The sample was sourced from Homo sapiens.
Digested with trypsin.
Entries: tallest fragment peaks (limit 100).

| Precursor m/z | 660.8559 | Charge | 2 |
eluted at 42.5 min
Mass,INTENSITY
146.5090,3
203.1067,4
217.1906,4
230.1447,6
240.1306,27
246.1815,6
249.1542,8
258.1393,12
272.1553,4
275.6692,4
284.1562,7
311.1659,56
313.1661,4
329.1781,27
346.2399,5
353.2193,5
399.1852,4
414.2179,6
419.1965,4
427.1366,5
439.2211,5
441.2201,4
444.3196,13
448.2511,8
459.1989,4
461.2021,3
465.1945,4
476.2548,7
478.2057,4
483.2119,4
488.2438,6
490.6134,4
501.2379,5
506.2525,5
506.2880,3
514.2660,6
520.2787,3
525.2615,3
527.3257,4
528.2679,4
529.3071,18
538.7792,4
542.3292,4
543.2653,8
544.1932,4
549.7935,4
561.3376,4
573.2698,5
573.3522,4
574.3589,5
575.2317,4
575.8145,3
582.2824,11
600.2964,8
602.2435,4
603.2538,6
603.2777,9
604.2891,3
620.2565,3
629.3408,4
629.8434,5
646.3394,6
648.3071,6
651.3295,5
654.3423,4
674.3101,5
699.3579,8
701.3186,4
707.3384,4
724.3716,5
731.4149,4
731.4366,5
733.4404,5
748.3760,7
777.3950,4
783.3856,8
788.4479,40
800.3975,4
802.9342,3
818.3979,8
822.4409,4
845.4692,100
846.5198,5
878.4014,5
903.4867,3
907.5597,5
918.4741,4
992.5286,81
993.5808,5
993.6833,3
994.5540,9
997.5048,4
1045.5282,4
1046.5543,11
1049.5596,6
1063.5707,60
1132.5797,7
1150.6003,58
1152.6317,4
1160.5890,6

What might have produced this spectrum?
TRAFGGGTEVVVK
Reliability: 85%
Alternatives: none found

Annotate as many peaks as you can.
{"845.4692": "y9+", "992.5286": "y10+", "1063.5707": "y11+", "788.4479": "y8+", "444.3196": "y4+", "1046.5543": "y11-NH3+", "748.3760": "b8+", "476.2548": "b4+", "246.1815": "y2+", "573.2698": "b6-NH3+", "731.4366": "y7+", "573.3522": "y5+"}